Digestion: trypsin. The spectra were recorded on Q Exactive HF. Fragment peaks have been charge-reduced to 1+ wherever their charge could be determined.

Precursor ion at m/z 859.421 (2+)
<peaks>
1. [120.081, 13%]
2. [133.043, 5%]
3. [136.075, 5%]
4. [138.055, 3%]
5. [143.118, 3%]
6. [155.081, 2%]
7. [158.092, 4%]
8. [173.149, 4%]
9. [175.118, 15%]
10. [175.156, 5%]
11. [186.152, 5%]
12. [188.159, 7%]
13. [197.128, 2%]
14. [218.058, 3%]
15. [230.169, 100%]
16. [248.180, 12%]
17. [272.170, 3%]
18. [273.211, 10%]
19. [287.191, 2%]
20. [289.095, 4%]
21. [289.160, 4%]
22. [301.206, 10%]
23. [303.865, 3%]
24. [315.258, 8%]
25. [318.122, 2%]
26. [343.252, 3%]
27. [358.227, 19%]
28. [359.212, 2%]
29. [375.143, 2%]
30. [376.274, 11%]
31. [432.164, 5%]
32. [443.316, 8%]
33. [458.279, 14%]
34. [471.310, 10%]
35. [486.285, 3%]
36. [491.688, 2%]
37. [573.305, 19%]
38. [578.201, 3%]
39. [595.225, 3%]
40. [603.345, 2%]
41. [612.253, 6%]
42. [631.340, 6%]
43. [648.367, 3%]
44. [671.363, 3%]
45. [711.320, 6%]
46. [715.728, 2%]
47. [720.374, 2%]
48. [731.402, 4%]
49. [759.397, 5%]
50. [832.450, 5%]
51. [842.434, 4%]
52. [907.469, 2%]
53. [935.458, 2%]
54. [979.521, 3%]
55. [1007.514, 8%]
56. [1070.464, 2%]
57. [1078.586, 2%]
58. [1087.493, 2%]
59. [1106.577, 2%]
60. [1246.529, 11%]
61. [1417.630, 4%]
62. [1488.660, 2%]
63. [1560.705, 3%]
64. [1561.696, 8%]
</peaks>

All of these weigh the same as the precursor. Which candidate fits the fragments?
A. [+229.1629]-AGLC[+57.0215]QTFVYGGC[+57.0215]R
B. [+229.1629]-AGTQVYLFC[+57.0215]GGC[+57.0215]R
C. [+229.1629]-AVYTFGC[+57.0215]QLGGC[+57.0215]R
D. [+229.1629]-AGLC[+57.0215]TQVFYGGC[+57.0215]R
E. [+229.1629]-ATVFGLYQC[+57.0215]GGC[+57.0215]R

Which one? A, [+229.1629]-AGLC[+57.0215]QTFVYGGC[+57.0215]R. Matched fragment ions of the b and y series: 12 for A, 4 for B, 3 for C, 9 for D and 4 for E.

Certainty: 0.99
Annotation: y1 175.118, y5 612.253, y6 711.320, y9 1087.493, y12 1417.630, b1 301.206, b2 358.227, b3 471.310, b4 631.340, b5 759.397, b7 1007.514, b8 1106.577, y1-NH3 158.092, y2-NH3 318.122, y3-NH3 375.143, y4-NH3 432.164, y5-NH3 595.225, y9-NH3 1070.464, b6-H2O 842.434, a1 273.211, a3 443.316, a4 603.345, a5 731.402, a7 979.521, a8 1078.586, imm(F) 120.081, imm(C(cam)) 133.043, imm(Y) 136.075, intact tag 230.169